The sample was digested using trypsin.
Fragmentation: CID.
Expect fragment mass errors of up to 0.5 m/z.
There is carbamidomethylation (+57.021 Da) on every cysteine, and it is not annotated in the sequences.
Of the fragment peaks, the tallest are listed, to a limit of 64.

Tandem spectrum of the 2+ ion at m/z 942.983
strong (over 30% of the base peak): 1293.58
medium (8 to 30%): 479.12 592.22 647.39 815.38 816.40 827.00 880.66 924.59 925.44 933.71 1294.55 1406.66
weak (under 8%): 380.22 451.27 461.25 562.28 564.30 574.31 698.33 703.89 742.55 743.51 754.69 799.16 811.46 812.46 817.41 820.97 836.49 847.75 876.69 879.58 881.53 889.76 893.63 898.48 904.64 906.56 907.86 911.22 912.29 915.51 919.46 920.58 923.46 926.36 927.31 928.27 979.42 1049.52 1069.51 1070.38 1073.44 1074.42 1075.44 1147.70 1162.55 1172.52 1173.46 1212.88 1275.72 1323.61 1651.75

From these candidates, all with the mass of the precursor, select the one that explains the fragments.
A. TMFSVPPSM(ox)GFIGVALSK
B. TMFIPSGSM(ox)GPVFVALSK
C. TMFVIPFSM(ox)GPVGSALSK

C, which is TMFVIPFSM(ox)GPVGSALSK. Matched b and y fragment ions: 5 for A, 4 for B and 16 for C.

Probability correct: 0.99
Ion assignments: 380.22 [b3+], 451.27 [a4+], 461.25 [b4-H2O+], 479.12 [b4+], 562.28 [y6+], 564.30 [a5+], 574.31 [b5-H2O+], 592.22 [b5+], 647.39 [y13++], 703.89 [y14++], 815.38 [y9+], 816.40 [y9+ iso1], 827.00 [y16++], 836.49 [b7+], 923.46 [b8+], 933.71 [prec-H2O++], 1049.52 [y11+], 1070.38 [b9+], 1293.58 [y13+], 1294.55 [y13+ iso1], 1323.61 [b12+], 1406.66 [y14+], 1651.75 [b16+]